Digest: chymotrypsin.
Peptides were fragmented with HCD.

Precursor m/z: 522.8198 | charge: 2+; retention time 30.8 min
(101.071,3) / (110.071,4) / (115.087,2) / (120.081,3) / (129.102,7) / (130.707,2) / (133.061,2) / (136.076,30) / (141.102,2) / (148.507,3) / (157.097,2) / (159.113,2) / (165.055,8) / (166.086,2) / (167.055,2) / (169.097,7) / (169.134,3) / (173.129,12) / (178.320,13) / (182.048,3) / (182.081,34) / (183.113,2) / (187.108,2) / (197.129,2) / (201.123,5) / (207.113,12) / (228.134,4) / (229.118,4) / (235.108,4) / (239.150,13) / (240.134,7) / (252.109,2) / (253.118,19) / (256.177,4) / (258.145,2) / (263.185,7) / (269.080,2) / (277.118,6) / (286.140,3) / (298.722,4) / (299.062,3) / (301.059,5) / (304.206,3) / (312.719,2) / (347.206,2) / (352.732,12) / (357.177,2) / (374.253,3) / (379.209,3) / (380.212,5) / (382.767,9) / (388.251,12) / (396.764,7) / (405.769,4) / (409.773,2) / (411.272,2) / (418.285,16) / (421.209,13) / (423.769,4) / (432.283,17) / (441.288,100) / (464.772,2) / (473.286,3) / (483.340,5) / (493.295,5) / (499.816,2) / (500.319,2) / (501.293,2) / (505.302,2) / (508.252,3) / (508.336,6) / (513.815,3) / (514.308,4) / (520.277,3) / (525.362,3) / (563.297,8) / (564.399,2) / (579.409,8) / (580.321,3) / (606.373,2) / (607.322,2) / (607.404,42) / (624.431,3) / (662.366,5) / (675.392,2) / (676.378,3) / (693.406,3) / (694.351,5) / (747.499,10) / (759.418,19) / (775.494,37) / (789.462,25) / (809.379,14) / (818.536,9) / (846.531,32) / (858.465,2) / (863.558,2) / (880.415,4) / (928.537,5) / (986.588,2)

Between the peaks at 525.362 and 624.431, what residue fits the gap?
The gap equals 99.069 and corresponds to valine (V), which has a residue mass of 99.068.

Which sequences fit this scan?
VRLRVPAAY (confidence 0.99)

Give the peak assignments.
607.404 = b5-NH3, 775.494 = b7-NH3, 182.081 = y1, 846.531 = b8-NH3, 136.076 = imm(Y), 789.462 = y7, 253.118 = y2, 432.283 = b8 2+, 421.209 = y4, 239.150 = b2-NH3, 352.732 = b6-NH3 2+, 388.251 = b7-NH3 2+, 169.097 = internal PA, 263.185 = b4 2+, 396.764 = b7 2+, 240.134 = internal PAA, 508.336 = b4-NH3, 928.537 = y8-NH3, 423.769 = b8-NH3 2+, 256.177 = b2, 235.108 = y2-H2O, 514.308 = parent-NH3 2+, 520.277 = y5, 169.134 = internal VP-CO, 473.286 = y8 2+, 304.206 = b5-NH3 2+, 624.431 = b5, 513.815 = parent-H2O 2+, 525.362 = b4, 676.378 = y6, 464.772 = y8-NH3 2+, 312.719 = b5 2+, 141.102 = internal PA-CO, 197.129 = internal VP, 863.558 = b8